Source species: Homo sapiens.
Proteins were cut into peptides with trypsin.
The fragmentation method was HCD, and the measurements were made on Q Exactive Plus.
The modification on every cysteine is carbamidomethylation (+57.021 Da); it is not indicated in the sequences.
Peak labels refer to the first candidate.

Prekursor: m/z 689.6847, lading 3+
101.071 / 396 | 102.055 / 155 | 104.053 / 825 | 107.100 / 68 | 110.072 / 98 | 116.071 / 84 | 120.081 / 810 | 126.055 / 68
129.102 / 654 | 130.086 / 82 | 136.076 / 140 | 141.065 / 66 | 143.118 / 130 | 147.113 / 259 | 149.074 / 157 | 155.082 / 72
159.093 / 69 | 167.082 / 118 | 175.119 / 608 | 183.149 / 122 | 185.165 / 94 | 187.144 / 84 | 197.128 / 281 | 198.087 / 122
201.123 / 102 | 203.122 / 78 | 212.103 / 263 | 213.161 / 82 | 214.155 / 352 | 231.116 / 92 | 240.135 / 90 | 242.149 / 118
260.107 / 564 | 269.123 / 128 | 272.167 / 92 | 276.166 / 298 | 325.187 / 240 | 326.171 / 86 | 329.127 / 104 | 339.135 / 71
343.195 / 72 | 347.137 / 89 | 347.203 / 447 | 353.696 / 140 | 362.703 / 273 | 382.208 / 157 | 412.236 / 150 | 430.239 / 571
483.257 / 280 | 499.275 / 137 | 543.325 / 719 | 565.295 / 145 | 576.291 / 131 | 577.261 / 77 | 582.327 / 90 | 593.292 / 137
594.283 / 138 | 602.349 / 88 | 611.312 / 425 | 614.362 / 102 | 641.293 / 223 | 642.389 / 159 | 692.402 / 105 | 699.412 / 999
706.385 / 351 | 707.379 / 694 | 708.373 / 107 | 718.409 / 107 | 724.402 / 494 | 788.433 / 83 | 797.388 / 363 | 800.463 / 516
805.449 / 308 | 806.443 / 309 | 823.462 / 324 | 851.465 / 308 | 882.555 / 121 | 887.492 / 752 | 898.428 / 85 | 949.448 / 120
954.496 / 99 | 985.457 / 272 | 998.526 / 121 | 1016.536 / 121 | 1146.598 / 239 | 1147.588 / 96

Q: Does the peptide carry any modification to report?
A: Yes, the peptide has phosphorylation on T16.

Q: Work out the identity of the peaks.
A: 699.41 y7-98, 104.05 imm(M), 887.49 y9-98, 543.33 y5-98, 707.38 b7-17, 175.12 y1, 430.24 y4-98, 260.11 internal-MQ, 800.46 y8-98, 724.40 b7, 347.20 y3, 611.31 b6, 101.07 a1, 797.39 y7, 214.16 a2, 706.39 b7-18, 823.46 b8, 806.44 b8-17, 805.45 b8-18, 276.17 y2, 985.46 y9, 212.10 internal-PN, 325.19 b3-18, 1146.60 y11-98, 641.29 y5, 642.39 y6-98, 382.21 b4-18, 594.28 b6-17, 269.12 internal-GPN, 242.15 b2, 329.13 internal-MQS-18, 954.50 b9, 185.17 internal-LV-28, 272.17 y5-98^2+, 231.12 internal-VM, 347.14 internal-MQS, 326.17 b3-17, 898.43 y8, 213.16 internal-LV, 203.12 internal-VM-28, 155.08 internal-GP, 343.20 b3

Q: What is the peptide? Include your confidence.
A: QLTGPNLVMQSTGVLT[Phospho]ATR, 99%

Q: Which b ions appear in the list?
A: b2, b3, b6, b7, b8 and b9.

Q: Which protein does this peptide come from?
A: Protein EVI2A (EVI2A, P22794), residues 201 to 219.

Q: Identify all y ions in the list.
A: y1, y2, y3, y5, y7, y8 and y9.